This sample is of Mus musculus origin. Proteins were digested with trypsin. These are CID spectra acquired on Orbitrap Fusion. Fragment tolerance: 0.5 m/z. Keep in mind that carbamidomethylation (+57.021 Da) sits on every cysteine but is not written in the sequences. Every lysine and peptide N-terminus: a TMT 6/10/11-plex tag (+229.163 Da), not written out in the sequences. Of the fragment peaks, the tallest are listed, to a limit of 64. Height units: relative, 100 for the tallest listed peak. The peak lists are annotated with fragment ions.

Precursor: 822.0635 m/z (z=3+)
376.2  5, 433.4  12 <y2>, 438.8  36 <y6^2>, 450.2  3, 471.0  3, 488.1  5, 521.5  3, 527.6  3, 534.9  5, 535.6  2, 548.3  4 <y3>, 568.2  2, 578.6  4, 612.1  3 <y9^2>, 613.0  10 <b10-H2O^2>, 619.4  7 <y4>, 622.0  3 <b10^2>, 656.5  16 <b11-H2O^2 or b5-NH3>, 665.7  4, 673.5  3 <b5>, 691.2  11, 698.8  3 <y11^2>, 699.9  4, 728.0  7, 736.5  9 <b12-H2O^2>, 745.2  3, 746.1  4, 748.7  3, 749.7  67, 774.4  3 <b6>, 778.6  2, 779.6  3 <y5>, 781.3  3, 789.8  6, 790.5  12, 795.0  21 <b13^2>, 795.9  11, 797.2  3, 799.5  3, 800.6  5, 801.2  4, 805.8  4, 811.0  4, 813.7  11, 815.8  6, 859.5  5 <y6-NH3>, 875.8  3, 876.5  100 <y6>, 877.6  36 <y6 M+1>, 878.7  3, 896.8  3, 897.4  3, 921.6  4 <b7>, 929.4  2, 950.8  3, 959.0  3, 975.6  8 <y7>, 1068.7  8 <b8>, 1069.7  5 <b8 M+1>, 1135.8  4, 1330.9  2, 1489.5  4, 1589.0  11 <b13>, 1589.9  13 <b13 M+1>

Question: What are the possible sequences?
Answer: ETAAATFFSSSCVPCADGK (99%)